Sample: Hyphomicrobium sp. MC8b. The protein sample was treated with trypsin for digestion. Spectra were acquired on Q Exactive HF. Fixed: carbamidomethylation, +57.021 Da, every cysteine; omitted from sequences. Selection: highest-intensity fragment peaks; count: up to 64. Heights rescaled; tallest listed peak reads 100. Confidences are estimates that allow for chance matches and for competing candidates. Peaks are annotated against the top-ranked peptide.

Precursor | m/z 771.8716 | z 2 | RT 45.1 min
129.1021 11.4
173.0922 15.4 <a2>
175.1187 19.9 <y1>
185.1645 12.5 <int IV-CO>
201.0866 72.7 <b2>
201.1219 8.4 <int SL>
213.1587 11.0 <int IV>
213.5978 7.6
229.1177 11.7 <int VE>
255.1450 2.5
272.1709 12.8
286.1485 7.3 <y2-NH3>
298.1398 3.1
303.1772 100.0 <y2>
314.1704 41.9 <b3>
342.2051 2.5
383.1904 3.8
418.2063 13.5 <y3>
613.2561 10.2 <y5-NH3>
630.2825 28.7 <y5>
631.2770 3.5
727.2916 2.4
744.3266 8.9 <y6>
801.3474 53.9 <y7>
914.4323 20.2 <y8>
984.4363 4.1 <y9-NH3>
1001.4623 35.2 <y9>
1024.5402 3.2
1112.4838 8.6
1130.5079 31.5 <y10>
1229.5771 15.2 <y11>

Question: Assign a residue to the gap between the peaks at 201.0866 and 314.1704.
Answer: They sit 113.0838 apart, and that matches leucine or isoleucine (L/I) (residue mass 113.0841).

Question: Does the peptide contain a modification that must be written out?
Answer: No, none to report.

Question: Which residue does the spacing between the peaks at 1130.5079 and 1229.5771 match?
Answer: Peak-to-peak difference 99.0692; matches valine (V), residue mass 99.0684.

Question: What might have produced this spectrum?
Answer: AEIVESLGNPDDQR
Confidence: firm, 99%

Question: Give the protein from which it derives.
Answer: Ribonuclease R (rnr, A0A1I7N129, Hyphomicrobium facile), residues 217 to 230 (other genes whose proteins hold it: 1).

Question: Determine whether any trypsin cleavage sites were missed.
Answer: The peptide contains none.

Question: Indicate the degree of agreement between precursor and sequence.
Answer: The computed m/z is 771.8734; the error is therefore -2.3 ppm.

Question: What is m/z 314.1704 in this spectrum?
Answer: m/z 314.1704 is labelled b3, which refers to the first 3 residues (AEI), charge 1+.